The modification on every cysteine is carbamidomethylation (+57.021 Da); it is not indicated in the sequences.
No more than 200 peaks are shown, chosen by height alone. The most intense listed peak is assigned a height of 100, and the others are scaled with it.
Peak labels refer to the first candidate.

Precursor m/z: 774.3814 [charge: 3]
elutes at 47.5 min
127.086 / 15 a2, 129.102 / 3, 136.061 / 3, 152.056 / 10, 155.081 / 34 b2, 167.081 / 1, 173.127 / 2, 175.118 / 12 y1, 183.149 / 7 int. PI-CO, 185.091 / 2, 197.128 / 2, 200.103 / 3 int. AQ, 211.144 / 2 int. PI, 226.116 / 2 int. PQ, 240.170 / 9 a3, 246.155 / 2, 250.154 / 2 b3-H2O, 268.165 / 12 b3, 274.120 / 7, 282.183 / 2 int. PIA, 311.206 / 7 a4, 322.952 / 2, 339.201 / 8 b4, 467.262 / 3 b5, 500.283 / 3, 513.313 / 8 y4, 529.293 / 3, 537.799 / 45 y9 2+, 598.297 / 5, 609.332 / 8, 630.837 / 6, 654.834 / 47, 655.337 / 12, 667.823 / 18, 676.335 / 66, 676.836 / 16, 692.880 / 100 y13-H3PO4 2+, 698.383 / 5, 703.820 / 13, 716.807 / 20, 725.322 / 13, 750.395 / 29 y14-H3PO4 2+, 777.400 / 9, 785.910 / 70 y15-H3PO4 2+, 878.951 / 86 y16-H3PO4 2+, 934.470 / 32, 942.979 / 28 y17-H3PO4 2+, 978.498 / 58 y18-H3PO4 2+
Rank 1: GPIAQWADGAIS(ph)PNGHRPQLR
Probability correct: 99%
Modifications: phosphorylation on S12 | Molecular formula: C98H154N33O31P | Calculated monoisotopic mass: 2320.1226 Da | Share of listed intensity explained: 64% | Backbone bonds with an ion: 7 of 20 | Measured neutral mass: 2320.122 Da

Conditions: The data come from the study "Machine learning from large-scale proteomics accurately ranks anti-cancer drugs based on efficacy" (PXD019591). This sample is of Homo sapiens origin. The sample: material: cancer cell line. Proteins were proteolysed with trypsin. Note that the instrument was Q Exactive Plus.